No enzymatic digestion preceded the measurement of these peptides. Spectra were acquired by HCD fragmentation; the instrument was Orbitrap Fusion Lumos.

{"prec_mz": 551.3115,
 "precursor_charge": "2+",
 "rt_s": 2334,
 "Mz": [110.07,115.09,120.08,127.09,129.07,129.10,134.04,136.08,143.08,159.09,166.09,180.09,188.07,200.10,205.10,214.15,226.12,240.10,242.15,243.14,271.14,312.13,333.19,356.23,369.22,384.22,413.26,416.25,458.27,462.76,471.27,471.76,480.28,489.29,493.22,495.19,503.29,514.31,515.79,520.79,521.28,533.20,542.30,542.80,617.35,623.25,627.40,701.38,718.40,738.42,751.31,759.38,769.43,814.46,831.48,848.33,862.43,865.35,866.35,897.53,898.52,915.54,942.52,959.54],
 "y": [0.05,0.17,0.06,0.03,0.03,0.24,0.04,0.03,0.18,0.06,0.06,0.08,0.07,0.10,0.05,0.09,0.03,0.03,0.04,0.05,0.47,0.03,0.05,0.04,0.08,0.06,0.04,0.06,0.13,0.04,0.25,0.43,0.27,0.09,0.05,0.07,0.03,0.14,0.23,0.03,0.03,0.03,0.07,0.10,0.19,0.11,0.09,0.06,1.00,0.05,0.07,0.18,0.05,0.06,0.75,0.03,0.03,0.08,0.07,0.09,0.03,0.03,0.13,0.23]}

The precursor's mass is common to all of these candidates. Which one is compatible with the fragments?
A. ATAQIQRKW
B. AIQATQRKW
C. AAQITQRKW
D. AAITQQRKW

It's C: AAQITQRKW. Matched b and y ion counts: 7 for A, 9 for B, 15 for C and 10 for D.

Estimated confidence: 99%
Peak assignments:
115.09,a2
143.08,b2
159.09,imm(W)
200.10,int AQ
205.10,y1
214.15,int QI-CO
242.15,int QI
243.14,a3
271.14,b3
333.19,y2
356.23,a4
384.22,b4
413.26,int QRK
416.25,y6^2+
471.27,y7-H2O^2+
471.76,y7-NH3^2+
480.28,y7^2+
489.29,y3
514.31,int TQRK
515.79,y8^2+
542.30,p-H2O^2+
542.80,p-NH3^2+
617.35,y4
701.38,y5-NH3
718.40,y5
769.43,b7
814.46,y6-NH3
831.48,y6
897.53,b8
942.52,y7-NH3
959.54,y7